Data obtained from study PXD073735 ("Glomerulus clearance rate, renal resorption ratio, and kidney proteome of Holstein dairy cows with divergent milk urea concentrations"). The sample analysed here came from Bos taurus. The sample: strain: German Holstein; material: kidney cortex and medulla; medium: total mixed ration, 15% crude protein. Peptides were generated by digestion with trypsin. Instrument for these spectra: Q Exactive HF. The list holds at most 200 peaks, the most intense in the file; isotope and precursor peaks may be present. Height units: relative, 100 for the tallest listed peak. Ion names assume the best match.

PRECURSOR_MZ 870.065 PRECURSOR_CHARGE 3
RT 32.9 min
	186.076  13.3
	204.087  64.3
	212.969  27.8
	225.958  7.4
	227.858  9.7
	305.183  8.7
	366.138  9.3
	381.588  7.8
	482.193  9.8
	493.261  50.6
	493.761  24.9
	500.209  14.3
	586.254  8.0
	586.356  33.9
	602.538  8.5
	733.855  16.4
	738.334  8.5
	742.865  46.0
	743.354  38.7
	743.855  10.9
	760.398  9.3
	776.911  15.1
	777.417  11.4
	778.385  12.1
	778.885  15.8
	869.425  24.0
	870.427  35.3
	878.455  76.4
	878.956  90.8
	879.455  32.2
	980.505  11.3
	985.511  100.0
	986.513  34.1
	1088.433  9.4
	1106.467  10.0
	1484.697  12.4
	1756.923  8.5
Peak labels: 305.18 is y3, 493.26 is y10++, 493.76 is y10++ isotope, 586.36 is y6, 733.86 is y17-H2O++, 742.87 is y17++, 760.40 is y7, 778.39 is y18++, 778.89 is y18++ isotope, 985.51 is y10, 986.51 is y10 isotope, 1106.47 is b13-H2O, 1484.70 is y17
Possible identities: {"SVSSSSSGAESSAPGGGSGSPGAC[+71.0371]PALGTK": "tentative, 60%"}